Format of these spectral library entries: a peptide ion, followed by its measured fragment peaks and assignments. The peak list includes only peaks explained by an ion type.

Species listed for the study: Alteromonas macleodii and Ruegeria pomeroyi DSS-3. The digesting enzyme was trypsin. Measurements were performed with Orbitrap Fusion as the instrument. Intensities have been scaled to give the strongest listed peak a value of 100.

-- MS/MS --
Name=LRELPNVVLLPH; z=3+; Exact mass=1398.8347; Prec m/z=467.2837
ProductMz & Abundance & annotation \\
156.077 & 44 & y1+ \\
185.164 & 7 & VL-CO internal \\
212.103 & 11 & PN internal \\
213.158 & 3 & VL internal \\
235.119 & 51 & y2-H2O+ \\
253.129 & 100 & y2+ \\
253.165 & 3 & b2-NH3+ \\
305.189 & 6 & b5++ \\
366.213 & 8 & y3+ \\
382.207 & 3 & b3-NH3+ \\
399.234 & 12 & b3+ \\
479.297 & 7 & y4+ \\
484.322 & 10 & a4+ \\
512.318 & 37 & b4+ \\
723.412 & 55 & b6+ \\
794.482 & 16 & a7+ \\
822.484 & 13 & b7+ \\
Reliability: confident

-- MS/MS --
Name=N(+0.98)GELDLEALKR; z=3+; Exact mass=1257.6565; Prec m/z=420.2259
ProductMz & Abundance & annotation \\
157.133 & 28 & AL-CO internal \\
159.076 & 19 & GE-CO internal \\
173.056 & 37 & b2+ \\
175.119 & 60 & y1+ \\
185.128 & 12 & AL internal \\
187.071 & 22 & GE internal \\
201.123 & 72 & LD-CO internal \\
215.139 & 29 & EL-CO internal \\
225.123 & 9 & EL-H2O internal \\
229.118 & 38 & LD internal \\
243.133 & 16 & EL internal \\
244.171 & 11 & y4++ \\
274.102 & 9 & a3+ \\
284.087 & 10 & b3-H2O+ \\
299.687 & 18 & y5-H2O++ \\
302.098 & 23 & b3+ \\
303.214 & 25 & y2+ \\
308.692 & 10 & y5++ \\
340.150 & 11 & ELD-H2O internal \\
358.160 & 13 & ELD internal \\
365.234 & 44 & y6++ \\
416.297 & 31 & y3+ \\
422.747 & 63 & y7++ \\
479.290 & 44 & y8++ \\
487.335 & 100 & y4+ \\
534.805 & 15 & y9-H2O++ \\
572.321 & 17 & y10++ \\
598.369 & 11 & y5-H2O+ \\
616.376 & 98 & y5+ \\
729.460 & 44 & y6+ \\
844.487 & 56 & y7+ \\
Reliability: confident

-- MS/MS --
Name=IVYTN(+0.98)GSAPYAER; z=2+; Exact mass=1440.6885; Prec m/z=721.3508
ProductMz & Abundance & annotation \\
158.093 & 3 & y1-NH3+ \\
175.119 & 35 & y1+ \\
185.164 & 91 & a2+ \\
213.159 & 69 & b2+ \\
237.123 & 31 & YT-CO internal \\
247.108 & 6 & YT-H2O internal \\
265.117 & 20 & YT internal \\
376.220 & 6 & b3+ \\
533.742 & 8 & y10++ \\
606.269 & 7 & y11-H2O++ \\
618.289 & 9 & y5-NH3+ \\
635.312 & 58 & y5+ \\
706.349 & 18 & y6+ \\
793.381 & 21 & y7+ \\
850.403 & 70 & y8+ \\
965.428 & 100 & y9+ \\
1066.474 & 70 & y10+ \\
1229.536 & 55 & y11+ \\
Reliability: confident

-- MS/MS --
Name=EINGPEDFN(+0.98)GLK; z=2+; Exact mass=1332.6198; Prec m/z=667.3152
ProductMz & Abundance & annotation \\
172.071 & 7 & NG internal \\
215.138 & 100 & a2+ \\
225.123 & 20 & b2-H2O+ \\
227.102 & 8 & PE internal \\
243.133 & 15 & b2+ \\
260.196 & 7 & y2+ \\
284.123 & 20 & GPE internal \\
317.217 & 37 & y3+ \\
339.165 & 22 & b3-H2O+ \\
342.129 & 11 & PED internal \\
396.187 & 10 & b4-H2O+ \\
432.244 & 49 & y4+ \\
451.715 & 9 & y8-H2O++ \\
460.721 & 32 & y8++ \\
579.312 & 39 & y5+ \\
604.222 & 6 & PEDFN(+0.98) internal \\
694.338 & 34 & y6+ \\
805.370 & 14 & y7-H2O+ \\
823.381 & 17 & y7+ \\
920.433 & 32 & y8+ \\
959.442 & 6 & y9-H2O+ \\
977.454 & 35 & y9+ \\
1074.478 & 16 & y10-NH3+ \\
1091.497 & 25 & y10+ \\
Reliability: confident